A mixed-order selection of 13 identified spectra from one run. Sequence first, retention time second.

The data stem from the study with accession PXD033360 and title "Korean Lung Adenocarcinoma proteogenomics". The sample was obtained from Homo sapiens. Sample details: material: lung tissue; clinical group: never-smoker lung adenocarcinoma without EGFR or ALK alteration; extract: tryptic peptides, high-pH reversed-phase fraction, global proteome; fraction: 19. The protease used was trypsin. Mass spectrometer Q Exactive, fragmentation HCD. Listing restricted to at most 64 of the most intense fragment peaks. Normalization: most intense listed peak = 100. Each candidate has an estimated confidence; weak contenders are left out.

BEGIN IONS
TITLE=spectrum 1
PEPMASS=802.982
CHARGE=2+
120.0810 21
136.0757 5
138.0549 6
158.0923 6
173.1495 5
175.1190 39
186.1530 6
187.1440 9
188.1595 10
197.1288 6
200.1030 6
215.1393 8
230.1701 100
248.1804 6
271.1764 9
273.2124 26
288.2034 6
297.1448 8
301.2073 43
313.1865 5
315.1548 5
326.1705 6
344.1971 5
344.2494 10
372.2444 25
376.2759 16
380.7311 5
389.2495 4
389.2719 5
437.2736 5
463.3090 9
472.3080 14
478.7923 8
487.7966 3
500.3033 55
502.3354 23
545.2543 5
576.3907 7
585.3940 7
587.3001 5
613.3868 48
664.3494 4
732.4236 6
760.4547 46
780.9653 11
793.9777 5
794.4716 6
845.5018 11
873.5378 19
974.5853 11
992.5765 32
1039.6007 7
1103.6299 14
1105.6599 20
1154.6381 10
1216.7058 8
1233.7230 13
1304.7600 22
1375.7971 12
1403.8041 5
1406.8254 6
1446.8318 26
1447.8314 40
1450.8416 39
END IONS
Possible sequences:
- [TMT6plex]-AAQIFITELTLR (99%)
Labelled peaks: immonium F at 120.0810 | y1-NH3 at 158.0923 | y1 at 175.1190 | int IT-CO at 187.1440 | int IT-H2O at 197.1288 | int AQ at 200.1030 | int IT at 215.1393 | whole tag at 230.1701 | y2-NH3 at 271.1764 | a1 at 273.2124 | y2 at 288.2034 | b1 at 301.2073 | int AQI at 313.1865 | a2 at 344.2494 | b2 at 372.2444 | y3 at 389.2495 | a3 at 472.3080 | b3 at 500.3033 | y4 at 502.3354 | a4 at 585.3940 | b4 at 613.3868 | y6 at 732.4236 | b5 at 760.4547 | parent-H2O²⁺ at 793.9777 | parent-NH3²⁺ at 794.4716 | y7 at 845.5018 | b6 at 873.5378 | b7 at 974.5853 | y8 at 992.5765 | b8 at 1103.6299 | y9 at 1105.6599 | b9 at 1216.7058 | y10 at 1233.7230 | y11 at 1304.7600
Recorded at 172.4 min

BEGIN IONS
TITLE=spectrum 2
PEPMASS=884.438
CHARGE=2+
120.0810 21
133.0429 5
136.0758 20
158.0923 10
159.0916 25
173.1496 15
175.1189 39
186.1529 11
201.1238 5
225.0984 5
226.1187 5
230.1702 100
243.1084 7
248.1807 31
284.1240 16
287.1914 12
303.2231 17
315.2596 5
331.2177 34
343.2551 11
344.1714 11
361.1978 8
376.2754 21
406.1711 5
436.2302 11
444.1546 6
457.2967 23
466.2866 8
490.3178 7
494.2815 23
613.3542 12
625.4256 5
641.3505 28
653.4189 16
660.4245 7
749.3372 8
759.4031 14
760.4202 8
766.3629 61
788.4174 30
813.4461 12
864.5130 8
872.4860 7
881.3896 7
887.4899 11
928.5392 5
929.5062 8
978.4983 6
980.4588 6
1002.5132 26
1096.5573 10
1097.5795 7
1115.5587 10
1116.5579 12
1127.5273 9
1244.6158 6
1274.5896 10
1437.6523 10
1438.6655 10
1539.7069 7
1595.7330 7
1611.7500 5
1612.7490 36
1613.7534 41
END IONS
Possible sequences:
- [TMT6plex]-TYFFVDNQYWR (99%)
Labelled peaks: immonium F at 120.0810 | immonium Y at 136.0758 | y1-NH3 at 158.0923 | immonium W at 159.0916 | y1 at 175.1189 | whole tag at 230.1702 | int NQ at 243.1084 | a1 at 303.2231 | b1 at 331.2177 | y2-NH3 at 344.1714 | y2 at 361.1978 | int NQY at 406.1711 | a2 at 466.2866 | b2 at 494.2815 | a3 at 613.3542 | b3 at 641.3505 | y5-NH3 at 749.3372 | a4 at 760.4202 | y5 at 766.3629 | b4 at 788.4174 | y6 at 881.3896 | b5 at 887.4899 | y7 at 980.4588 | b6 at 1002.5132 | b7 at 1116.5579 | y8 at 1127.5273 | b8 at 1244.6158 | y9 at 1274.5896 | y10 at 1437.6523 | y10 13C at 1438.6655
Recorded at 166.6 min

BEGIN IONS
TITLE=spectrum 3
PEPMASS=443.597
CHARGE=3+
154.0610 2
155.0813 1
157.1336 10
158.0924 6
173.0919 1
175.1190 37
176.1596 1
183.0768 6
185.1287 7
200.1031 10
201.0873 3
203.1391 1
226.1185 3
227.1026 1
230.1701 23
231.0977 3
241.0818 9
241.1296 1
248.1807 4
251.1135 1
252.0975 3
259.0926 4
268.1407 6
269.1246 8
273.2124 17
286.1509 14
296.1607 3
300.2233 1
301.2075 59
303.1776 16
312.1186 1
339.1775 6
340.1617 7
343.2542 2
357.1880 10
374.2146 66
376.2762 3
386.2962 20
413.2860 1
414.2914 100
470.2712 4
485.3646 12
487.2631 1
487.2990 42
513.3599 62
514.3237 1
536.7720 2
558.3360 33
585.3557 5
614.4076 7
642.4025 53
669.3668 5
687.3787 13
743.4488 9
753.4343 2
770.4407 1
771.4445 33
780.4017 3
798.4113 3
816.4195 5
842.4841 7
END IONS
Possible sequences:
- [TMT6plex]-ALVEEALAQR (99%)
Labelled peaks: int AL-CO at 157.1336 | y1-NH3 at 158.0924 | int EA-CO at 173.0919 | y1 at 175.1190 | int EA-H2O at 183.0768 | int AL at 185.1287 | int AQ at 200.1031 | int EA at 201.0873 | whole tag at 230.1701 | int EE-CO at 231.0977 | int EE-H2O at 241.0818 | int EE at 259.0926 | a1 at 273.2124 | y2-NH3 at 286.1509 | b1 at 301.2075 | y2 at 303.1776 | y3-NH3 at 357.1880 | y3 at 374.2146 | a2 at 386.2962 | b2 at 414.2914 | y4-NH3 at 470.2712 | a3 at 485.3646 | y4 at 487.2990 | b3 at 513.3599 | y5 at 558.3360 | a4 at 614.4076 | b4 at 642.4025 | y6-H2O at 669.3668 | y6 at 687.3787 | a5 at 743.4488 | b5-H2O at 753.4343 | b5 at 771.4445 | y7-H2O at 798.4113 | y7 at 816.4195 | b6 at 842.4841
Recorded at 145.0 min

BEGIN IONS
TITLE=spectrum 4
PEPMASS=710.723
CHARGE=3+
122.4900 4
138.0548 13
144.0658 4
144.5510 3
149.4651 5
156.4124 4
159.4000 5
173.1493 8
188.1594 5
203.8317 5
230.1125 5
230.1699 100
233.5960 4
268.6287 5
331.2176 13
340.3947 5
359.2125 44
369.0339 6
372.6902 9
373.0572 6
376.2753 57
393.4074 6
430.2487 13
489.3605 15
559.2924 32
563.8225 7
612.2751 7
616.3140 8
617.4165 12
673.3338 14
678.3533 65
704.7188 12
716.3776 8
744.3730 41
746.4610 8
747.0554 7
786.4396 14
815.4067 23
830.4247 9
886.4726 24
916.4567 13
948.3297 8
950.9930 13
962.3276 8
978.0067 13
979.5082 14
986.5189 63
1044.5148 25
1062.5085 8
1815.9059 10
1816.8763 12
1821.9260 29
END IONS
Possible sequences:
- [TMT6plex]-EAEGGAATAGPSREQLK[TMT6plex] (99%)
Labelled peaks: int TAG at 230.1125 | whole tag at 230.1699 | a1 at 331.2176 | b1 at 359.2125 | y1 at 376.2753 | b2 at 430.2487 | y2 at 489.3605 | b3 at 559.2924 | y8-NH3²⁺ at 563.8225 | b4 at 616.3140 | y3 at 617.4165 | b5 at 673.3338 | parent-H2O³⁺ at 704.7188 | a6 at 716.3776 | b6 at 744.3730 | y4 at 746.4610 | y14²⁺ at 786.4396 | b7 at 815.4067 | y16²⁺ at 886.4726 | b8 at 916.4567 | b10 at 1044.5148
Recorded at 94.0 min

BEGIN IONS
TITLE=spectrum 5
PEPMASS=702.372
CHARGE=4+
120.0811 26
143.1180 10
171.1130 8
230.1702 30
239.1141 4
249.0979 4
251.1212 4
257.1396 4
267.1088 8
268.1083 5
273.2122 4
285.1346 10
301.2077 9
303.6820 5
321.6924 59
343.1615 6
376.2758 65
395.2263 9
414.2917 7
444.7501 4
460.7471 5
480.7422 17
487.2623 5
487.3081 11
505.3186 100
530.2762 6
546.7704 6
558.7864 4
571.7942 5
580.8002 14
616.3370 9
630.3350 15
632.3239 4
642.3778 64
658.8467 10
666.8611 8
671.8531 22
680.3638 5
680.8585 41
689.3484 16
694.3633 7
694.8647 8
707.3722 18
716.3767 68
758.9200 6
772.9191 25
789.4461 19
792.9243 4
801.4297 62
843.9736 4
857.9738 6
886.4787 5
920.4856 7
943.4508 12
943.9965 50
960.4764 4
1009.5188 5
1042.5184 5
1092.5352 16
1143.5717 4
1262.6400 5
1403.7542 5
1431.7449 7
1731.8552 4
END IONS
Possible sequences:
- [TMT6plex]-ALC[Carbamidomethyl]DRDVTVTAIGIGDMFHEK[TMT6plex] (99%)
Labelled peaks: immonium F at 120.0811 | int IG-CO at 143.1180 | int IG at 171.1130 | whole tag at 230.1702 | int HE-CO at 239.1141 | int HE-H2O at 249.0979 | int FH-CO at 257.1396 | int HE at 267.1088 | a1 at 273.2122 | int FH at 285.1346 | b1 at 301.2077 | y3²⁺ at 321.6924 | int GIGD at 343.1615 | y1 at 376.2758 | y4²⁺ at 395.2263 | b2 at 414.2917 | y5²⁺ at 460.7471 | b6²⁺ at 480.7422 | y2-H2O at 487.3081 | y2 at 505.3186 | b7²⁺ at 530.2762 | y7²⁺ at 546.7704 | b8-H2O²⁺ at 571.7942 | b8²⁺ at 580.8002 | y15³⁺ at 616.3370 | b9²⁺ at 630.3350 | y3 at 642.3778 | b10-H2O²⁺ at 671.8531 | b10²⁺ at 680.8585 | b4 at 689.3484 | b11-H2O²⁺ at 707.3722 | b11²⁺ at 716.3767 | b12²⁺ at 772.9191 | y4 at 789.4461 | b13-NH3²⁺ at 792.9243 | b13²⁺ at 801.4297 | b14²⁺ at 857.9738 | b15²⁺ at 886.4787 | y5 at 920.4856 | b6-NH3 at 943.4508 | b16²⁺ at 943.9965 | b6 at 960.4764 | b17²⁺ at 1009.5188 | b7-NH3 at 1042.5184 | y7 at 1092.5352 | b8-NH3 at 1143.5717 | y9 at 1262.6400 | a11 at 1403.7542 | b11 at 1431.7449
Recorded at 158.3 min

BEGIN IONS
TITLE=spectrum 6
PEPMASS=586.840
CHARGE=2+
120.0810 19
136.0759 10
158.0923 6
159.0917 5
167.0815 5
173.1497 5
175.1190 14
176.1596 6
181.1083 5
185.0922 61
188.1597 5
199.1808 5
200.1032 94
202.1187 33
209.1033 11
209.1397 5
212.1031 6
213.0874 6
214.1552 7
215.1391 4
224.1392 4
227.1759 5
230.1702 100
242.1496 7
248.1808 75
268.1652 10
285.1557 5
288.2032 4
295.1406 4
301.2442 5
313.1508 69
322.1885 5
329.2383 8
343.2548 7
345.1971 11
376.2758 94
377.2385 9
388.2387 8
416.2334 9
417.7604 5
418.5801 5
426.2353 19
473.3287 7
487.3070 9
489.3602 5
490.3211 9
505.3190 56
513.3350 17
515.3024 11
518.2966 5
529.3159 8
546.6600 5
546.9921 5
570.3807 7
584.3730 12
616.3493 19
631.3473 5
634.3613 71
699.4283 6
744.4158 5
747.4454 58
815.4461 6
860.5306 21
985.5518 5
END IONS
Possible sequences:
- [Acetyl]-AAQLLEEK[TMT6plex] (99%)
Labelled peaks: b2-H2O at 167.0815 | b2 at 185.0922 | int LL-CO at 199.1808 | int AQ at 200.1032 | int QL-CO at 214.1552 | int LL at 227.1759 | whole tag at 230.1702 | int QL at 242.1496 | a3 at 285.1557 | b3-H2O at 295.1406 | b3 at 313.1508 | y1 at 376.2758 | b4 at 426.2353 | y2-H2O at 487.3070 | y2 at 505.3190 | y3-H2O at 616.3493 | y3 at 634.3613 | y4 at 747.4454 | y5 at 860.5306
Recorded at 159.0 min

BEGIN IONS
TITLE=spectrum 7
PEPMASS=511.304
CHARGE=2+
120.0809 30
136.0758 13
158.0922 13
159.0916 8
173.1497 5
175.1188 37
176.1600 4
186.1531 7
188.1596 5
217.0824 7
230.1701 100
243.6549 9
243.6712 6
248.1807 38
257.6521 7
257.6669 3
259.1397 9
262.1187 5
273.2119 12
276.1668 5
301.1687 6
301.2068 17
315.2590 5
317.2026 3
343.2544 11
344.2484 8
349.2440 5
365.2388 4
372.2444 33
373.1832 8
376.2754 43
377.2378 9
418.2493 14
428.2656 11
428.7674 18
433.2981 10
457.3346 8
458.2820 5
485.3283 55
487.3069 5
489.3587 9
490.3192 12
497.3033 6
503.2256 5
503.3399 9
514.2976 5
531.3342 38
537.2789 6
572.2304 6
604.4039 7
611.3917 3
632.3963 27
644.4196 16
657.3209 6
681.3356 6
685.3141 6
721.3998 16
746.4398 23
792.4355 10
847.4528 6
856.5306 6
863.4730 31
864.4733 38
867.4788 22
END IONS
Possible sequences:
- [TMT6plex]-AALFNTR (99%)
Labelled peaks: immonium F at 120.0809 | y1-NH3 at 158.0922 | y1 at 175.1188 | whole tag at 230.1701 | y2-NH3 at 259.1397 | a1 at 273.2119 | y2 at 276.1668 | b1 at 301.2068 | a2 at 344.2484 | b2 at 372.2444 | y3-NH3 at 373.1832 | a3 at 457.3346 | b3 at 485.3283 | y4 at 537.2789 | a4 at 604.4039 | b4 at 632.3963 | y6 at 721.3998 | b5 at 746.4398
Recorded at 119.4 min

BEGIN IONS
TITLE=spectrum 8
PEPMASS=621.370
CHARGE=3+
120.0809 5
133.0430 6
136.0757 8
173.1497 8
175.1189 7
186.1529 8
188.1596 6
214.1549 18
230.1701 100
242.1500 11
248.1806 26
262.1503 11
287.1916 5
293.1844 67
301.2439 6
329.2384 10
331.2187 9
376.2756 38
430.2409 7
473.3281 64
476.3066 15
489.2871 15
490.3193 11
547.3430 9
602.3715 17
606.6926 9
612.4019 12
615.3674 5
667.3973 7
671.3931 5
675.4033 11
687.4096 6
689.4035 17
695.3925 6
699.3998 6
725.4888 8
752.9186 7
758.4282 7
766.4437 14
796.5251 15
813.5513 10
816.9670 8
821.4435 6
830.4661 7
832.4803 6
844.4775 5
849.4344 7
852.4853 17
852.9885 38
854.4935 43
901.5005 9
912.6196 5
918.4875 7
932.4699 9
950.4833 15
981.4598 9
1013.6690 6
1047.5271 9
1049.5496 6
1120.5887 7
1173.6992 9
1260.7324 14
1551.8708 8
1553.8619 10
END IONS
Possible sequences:
- [TMT6plex]-TGTLSC[Carbamidomethyl]TVALRPK[TMT6plex] (99%)
Labelled peaks: immonium C(cam) at 133.0430 | whole tag at 230.1701 | b1 at 331.2187 | y1 at 376.2756 | y2 at 473.3281 | b3 at 489.2871 | b4 at 602.3715 | y3-NH3 at 612.4019 | parent-H2O³⁺ at 615.3674 | b5-H2O at 671.3931 | y10²⁺ at 687.4096 | b5 at 689.4035 | b11²⁺ at 695.3925 | y4-NH3 at 725.4888 | y12²⁺ at 766.4437 | y5-NH3 at 796.5251 | y5 at 813.5513 | a6 at 821.4435 | b6 at 849.4344 | y6 at 912.6196 | b7-H2O at 932.4699 | b7 at 950.4833 | y7 at 1013.6690 | b8 at 1049.5496 | b9 at 1120.5887 | y8 at 1173.6992 | y9 at 1260.7324
Recorded at 119.6 min

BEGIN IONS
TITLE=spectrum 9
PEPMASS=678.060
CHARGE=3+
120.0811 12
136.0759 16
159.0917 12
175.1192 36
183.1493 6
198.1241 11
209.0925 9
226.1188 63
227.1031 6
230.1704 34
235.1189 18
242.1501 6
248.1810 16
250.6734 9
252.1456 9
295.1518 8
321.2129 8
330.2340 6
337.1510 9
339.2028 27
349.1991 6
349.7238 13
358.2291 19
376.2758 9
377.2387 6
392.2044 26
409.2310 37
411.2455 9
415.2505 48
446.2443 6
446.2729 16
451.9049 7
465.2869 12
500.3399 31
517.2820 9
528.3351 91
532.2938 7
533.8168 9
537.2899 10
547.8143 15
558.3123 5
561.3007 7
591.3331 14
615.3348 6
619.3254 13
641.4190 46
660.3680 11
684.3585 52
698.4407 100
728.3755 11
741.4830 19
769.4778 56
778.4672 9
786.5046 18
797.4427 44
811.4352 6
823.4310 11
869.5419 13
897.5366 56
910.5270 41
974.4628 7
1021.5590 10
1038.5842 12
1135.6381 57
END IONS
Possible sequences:
- [TMT6plex]-QGILGAQPQLIFQPHR (99%)
Labelled peaks: immonium F at 120.0811 | y1 at 175.1192 | int QP-CO at 198.1241 | int QP at 226.1188 | whole tag at 230.1704 | int PH at 235.1189 | int QL at 242.1501 | y2-NH3 at 295.1518 | a1 at 330.2340 | int PQL at 339.2028 | b1 at 358.2291 | y3-NH3 at 392.2044 | y3 at 409.2310 | b2 at 415.2505 | a3 at 500.3399 | b3 at 528.3351 | y4 at 537.2899 | b4 at 641.4190 | y5 at 684.3585 | b5 at 698.4407 | a6 at 741.4830 | b6 at 769.4778 | y6 at 797.4427 | a7 at 869.5419 | b7 at 897.5366 | y7 at 910.5270 | y8-NH3 at 1021.5590 | y8 at 1038.5842 | y9 at 1135.6381
Recorded at 152.0 min

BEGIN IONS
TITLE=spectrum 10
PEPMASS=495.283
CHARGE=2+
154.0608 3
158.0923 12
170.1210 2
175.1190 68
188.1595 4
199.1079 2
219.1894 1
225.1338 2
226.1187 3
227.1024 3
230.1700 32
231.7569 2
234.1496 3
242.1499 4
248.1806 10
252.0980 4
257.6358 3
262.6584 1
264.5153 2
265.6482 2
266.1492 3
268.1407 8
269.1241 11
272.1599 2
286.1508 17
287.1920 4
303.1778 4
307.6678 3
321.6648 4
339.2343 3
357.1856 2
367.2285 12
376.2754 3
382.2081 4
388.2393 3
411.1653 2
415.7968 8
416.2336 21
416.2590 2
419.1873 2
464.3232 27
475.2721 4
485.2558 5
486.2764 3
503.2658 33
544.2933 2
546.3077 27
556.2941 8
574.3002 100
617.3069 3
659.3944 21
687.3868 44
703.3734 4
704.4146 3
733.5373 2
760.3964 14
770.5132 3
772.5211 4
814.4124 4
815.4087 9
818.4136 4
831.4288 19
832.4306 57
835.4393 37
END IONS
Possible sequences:
- [TMT6plex]-GESALQR (98%)
Labelled peaks: y1-NH3 at 158.0923 | y1 at 175.1190 | whole tag at 230.1700 | int LQ at 242.1499 | int SAL at 272.1599 | y2-NH3 at 286.1508 | b1 at 287.1920 | y2 at 303.1778 | a2 at 388.2393 | b2 at 416.2336 | y3 at 416.2590 | a3 at 475.2721 | b3-H2O at 485.2558 | parent-H2O²⁺ at 486.2764 | b3 at 503.2658 | a4 at 546.3077 | b4-H2O at 556.2941 | b4 at 574.3002 | a5 at 659.3944 | b5 at 687.3868 | y6 at 703.3734
Recorded at 76.9 min

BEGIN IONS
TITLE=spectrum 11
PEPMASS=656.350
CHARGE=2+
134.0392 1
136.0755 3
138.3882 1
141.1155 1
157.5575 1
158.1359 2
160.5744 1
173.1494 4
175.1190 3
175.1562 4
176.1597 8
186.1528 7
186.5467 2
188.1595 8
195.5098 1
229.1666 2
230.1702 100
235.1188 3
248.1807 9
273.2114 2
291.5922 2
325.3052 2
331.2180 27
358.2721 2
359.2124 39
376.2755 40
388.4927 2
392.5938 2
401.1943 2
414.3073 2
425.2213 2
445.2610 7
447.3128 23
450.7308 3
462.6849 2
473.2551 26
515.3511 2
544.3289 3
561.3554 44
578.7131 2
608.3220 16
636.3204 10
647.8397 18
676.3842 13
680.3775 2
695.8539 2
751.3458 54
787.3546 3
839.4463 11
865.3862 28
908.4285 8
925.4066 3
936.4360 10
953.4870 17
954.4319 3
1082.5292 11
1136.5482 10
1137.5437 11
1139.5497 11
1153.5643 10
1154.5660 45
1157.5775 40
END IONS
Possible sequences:
- [TMT6plex]-ENYDNAK[TMT6plex] (99%)
Labelled peaks: immonium Y at 136.0755 | whole tag at 230.1702 | a1 at 331.2180 | b1 at 359.2124 | y1 at 376.2755 | a2 at 445.2610 | y2 at 447.3128 | b2 at 473.2551 | y3-NH3 at 544.3289 | y3 at 561.3554 | a3 at 608.3220 | b3 at 636.3204 | parent-NH3²⁺ at 647.8397 | y4 at 676.3842 | b4 at 751.3458 | y5 at 839.4463 | b5 at 865.3862 | y6 at 953.4870
Recorded at 89.0 min

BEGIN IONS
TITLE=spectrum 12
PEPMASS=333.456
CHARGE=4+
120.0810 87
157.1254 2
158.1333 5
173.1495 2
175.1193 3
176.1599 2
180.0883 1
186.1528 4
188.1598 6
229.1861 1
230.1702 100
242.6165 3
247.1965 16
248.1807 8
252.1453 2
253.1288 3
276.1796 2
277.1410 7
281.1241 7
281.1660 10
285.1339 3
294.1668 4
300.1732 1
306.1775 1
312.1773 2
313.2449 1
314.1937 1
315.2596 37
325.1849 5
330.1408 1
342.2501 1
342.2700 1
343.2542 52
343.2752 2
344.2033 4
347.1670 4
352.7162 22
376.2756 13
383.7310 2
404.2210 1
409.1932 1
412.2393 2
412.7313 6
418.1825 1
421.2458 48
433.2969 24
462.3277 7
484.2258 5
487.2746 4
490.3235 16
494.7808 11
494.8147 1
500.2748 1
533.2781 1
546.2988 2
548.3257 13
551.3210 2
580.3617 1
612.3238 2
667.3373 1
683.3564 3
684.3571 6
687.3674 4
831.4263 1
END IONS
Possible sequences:
- [TMT6plex]-IFHRDGK[TMT6plex] (99%)
Labelled peaks: immonium F at 120.0810 | whole tag at 230.1702 | y5³⁺ at 281.1660 | int FH at 285.1339 | int HR at 294.1668 | b5³⁺ at 300.1732 | b3²⁺ at 314.1937 | a1 at 315.2596 | b1 at 343.2542 | y4-NH3²⁺ at 344.2033 | y4²⁺ at 352.7162 | y1 at 376.2756 | b4-NH3²⁺ at 383.7310 | int HRD at 409.1932 | y5-H2O²⁺ at 412.2393 | y5-NH3²⁺ at 412.7313 | y5²⁺ at 421.2458 | y2 at 433.2969 | a2 at 462.3277 | b2 at 490.3235 | y6²⁺ at 494.7808 | y3 at 548.3257
Recorded at 86.0 min

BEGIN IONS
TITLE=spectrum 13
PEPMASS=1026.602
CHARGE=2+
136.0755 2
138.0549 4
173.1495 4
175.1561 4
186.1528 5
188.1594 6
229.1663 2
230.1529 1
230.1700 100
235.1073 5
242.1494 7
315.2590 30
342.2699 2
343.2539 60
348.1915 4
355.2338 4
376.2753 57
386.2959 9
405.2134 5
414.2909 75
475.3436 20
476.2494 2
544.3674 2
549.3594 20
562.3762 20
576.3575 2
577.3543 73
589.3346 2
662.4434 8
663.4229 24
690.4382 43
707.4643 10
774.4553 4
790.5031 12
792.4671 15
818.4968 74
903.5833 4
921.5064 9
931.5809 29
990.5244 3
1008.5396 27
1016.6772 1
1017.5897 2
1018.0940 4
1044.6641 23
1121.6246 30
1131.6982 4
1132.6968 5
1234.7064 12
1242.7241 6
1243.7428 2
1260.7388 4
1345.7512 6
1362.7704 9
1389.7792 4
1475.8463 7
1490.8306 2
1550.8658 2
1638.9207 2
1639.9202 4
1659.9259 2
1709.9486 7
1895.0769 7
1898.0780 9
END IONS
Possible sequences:
- [TMT6plex]-LAYLQILSEETSVK[TMT6plex] (99%)
Labelled peaks: immonium Y at 136.0755 | whole tag at 230.1700 | int AY at 235.1073 | int LQ at 242.1494 | a1 at 315.2590 | b1 at 343.2539 | int AYL at 348.1915 | int LQI at 355.2338 | y1 at 376.2753 | a2 at 386.2959 | int YLQ at 405.2134 | b2 at 414.2909 | y2 at 475.3436 | int AYLQ at 476.2494 | y3-H2O at 544.3674 | a3 at 549.3594 | y3 at 562.3762 | b3 at 577.3543 | a4 at 662.4434 | y4 at 663.4229 | b4 at 690.4382 | y5-H2O at 774.4553 | a5 at 790.5031 | y5 at 792.4671 | b5 at 818.4968 | a6 at 903.5833 | y6 at 921.5064 | b6 at 931.5809 | y7-H2O at 990.5244 | y7 at 1008.5396 | parent-H2O²⁺ at 1017.5897 | parent-NH3²⁺ at 1018.0940 | b7 at 1044.6641 | y8 at 1121.6246 | b8 at 1131.6982 | b8 13C at 1132.6968 | y9 at 1234.7064 | b9-H2O at 1242.7241 | b9 at 1260.7388 | y10-NH3 at 1345.7512 | y10 at 1362.7704 | b10 at 1389.7792 | y11 at 1475.8463 | b11 at 1490.8306 | y12 at 1638.9207 | y12 13C at 1639.9202 | y13 at 1709.9486
Recorded at 173.1 min